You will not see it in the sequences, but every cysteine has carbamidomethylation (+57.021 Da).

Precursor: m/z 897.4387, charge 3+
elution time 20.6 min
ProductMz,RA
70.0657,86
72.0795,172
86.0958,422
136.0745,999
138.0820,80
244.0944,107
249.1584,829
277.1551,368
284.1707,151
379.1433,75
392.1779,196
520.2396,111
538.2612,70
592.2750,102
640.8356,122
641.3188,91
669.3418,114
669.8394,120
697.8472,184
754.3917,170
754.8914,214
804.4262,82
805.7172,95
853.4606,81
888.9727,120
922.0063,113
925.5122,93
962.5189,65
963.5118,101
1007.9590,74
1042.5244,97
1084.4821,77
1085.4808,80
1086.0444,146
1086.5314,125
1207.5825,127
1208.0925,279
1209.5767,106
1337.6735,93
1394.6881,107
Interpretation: YLDQSCFAVVLGGPEETGQLLEHK, very strong, 99%
Modified residues: only the fixed ones
Formula: C119H184N30O39S
Calculated mass: 2689.3058 Da
Error: -4.3 ppm
Matched intensity: 85%
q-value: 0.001
Measured neutral mass: 2689.294 Da
Residues whose order the peaks leave open: Y1-L2, P14-E16, T17-E22, H23-K24
Explained peaks: immonium P 70.0657, immonium V 72.0795, immonium L/I 86.0958, immonium Y 136.0745, DQ internal 244.0944, a2 249.1584, b2 277.1551, y2 284.1707, CFA internal 379.1433, b3 392.1779, b4 520.2396, y11++ 640.8356, y12++ 669.3418, y12++ isotope 669.8394, y13++ 697.8472, y14++ 754.3917, y14++ isotope 754.8914, y16++ 853.4606, y17++ 888.9727, y8 925.5122, y18++ 962.5189, y19++ 1042.5244, b9 1084.4821, b9 isotope 1085.4808, y20++ 1086.0444, y22++ 1207.5825, y22++ isotope 1208.0925, y12 1337.6735, y13 1394.6881

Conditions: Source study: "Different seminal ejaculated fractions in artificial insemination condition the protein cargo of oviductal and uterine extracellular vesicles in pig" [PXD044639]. Source species: Sus scrofa domesticus. Sows were inseminated with one of three cumulative boar ejaculate fractions (F1 sperm-rich fraction; F2 F1 plus intermediate fraction; F3 F2 plus post-sperm-rich fraction) or left non-inseminated as controls, with five sows per group. Six days later, extracellular vesicles were isolated from oviductal and uterine flushings and their protein cargo was profiled. These runs appear to be oviductal samples, with the four groups coded A–D. Recorded for this sample: strain: Large White x Landrace crossbred sows; time: day 6 after onset of estrus or insemination; method: Agilent 6550 Q-TOF, reversed-phase C18, positive ESI, auto MS/MS. enzyme=trypsin. Frag. method: CID.